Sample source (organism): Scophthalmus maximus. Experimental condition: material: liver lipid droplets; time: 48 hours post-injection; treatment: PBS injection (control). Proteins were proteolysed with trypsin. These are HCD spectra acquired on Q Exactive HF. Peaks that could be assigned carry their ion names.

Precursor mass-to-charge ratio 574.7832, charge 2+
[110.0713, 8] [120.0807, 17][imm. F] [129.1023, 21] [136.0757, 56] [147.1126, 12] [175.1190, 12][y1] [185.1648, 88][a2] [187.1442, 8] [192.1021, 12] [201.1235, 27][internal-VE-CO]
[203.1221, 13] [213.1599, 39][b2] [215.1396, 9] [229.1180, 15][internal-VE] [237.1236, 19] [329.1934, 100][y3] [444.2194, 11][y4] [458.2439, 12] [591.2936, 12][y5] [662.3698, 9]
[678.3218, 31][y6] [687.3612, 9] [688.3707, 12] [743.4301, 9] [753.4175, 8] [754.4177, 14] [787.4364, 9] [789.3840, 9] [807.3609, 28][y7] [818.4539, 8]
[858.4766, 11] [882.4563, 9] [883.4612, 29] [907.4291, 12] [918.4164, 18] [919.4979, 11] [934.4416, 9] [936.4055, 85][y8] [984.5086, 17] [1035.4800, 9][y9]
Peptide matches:
#1 LVEESFDPGR	firm, 99%
Formula: C50H77N13O18; Monoisotopic mass: 1147.5510 Da; Bond coverage: 8 of 9; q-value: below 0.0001; Order not fixed by the main ion series: P8-G9